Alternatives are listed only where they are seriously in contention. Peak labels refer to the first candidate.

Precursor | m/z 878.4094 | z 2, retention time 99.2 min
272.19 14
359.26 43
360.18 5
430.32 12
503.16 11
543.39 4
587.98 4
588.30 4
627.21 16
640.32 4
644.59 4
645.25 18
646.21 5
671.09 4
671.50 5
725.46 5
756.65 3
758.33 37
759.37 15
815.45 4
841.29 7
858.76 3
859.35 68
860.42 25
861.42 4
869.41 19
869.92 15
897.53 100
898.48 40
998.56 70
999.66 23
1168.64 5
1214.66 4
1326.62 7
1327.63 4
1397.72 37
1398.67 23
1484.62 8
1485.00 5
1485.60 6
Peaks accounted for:
272.19	y2
359.26	y3
430.32	y4
543.39	y5
671.50	y6
897.53	y8
998.56	y9
1168.64	y11
588.30	b5
645.25	b6
758.33	b7
859.35	b8
1326.62	b12
1397.72	b13
1484.62	b14
627.21	b6-H2O
841.29	b8-H2O
869.41	precursor-H2O(2+)
360.18	y3+i
646.21	b6+i
759.37	b7+i
860.42	b8+i
898.48	y8+i
999.66	y9+i
1327.63	b12+i
1398.67	b13+i
Interpretation: C[Pyro-carbamidomethyl]IEDSGLTPEQIASPR
Estimated confidence: fair

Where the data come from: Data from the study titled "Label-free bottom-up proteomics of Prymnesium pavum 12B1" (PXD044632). Organism(s): Prymnesium parvum. Sample conditions: strain: 12B1; material: lyophilized cell pellet; extract: tryptic peptides (urea/SDS lysate). Proteins were proteolysed with trypsin. The measurements used Orbitrap Fusion as the mass spectrometer and CID for fragmentation. The fragment scans are low resolution (about ±0.5 m/z).